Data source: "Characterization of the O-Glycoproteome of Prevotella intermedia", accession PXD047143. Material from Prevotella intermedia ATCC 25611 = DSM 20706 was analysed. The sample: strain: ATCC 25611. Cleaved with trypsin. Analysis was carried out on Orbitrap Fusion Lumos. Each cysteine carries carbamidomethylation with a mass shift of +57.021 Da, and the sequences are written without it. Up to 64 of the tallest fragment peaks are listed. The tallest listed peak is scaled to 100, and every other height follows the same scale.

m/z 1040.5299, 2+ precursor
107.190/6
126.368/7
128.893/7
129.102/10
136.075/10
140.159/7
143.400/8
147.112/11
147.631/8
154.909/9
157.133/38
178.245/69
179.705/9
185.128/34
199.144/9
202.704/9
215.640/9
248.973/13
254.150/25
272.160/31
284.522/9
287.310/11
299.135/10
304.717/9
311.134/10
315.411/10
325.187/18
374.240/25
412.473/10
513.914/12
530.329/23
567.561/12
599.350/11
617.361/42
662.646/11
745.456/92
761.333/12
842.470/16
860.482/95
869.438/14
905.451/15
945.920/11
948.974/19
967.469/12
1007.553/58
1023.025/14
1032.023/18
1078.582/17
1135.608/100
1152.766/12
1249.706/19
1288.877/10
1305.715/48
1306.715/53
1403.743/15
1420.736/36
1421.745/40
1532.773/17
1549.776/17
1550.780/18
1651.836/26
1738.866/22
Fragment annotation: 147.112 = y1, 374.240 = y4, 530.329 = y6, 617.361 = y7, 745.456 = y8, 860.482 = y9, 1007.553 = y10, 1078.582 = y11, 1135.608 = y12, 1305.715 = y14, 1420.736 = y15, 1549.776 = y16, 869.438 = y18^2, 185.128 = b2, 272.160 = b3, 967.469 = b21^2, 129.102 = y1-H2O, 599.350 = y7-H2O, 842.470 = y9-H2O, 254.150 = b3-H2O, 325.187 = b4-H2O, 157.133 = a2, 1032.023 = parent-NH3^2, 1306.715 = y14 13C, 1421.745 = y15 13C, 1550.780 = y16 13C
Proposed sequence: AISASTEDGLGAFN(deam)KSGVGGIK (99%)
PTMs: deamidation on N14; Precursor mass error: -1.5 ppm; Bonds covered: 15 of 21; Order not fixed by the main ion series: A1-I2, S5-T6, G9-L10, G17-V18, G19-I21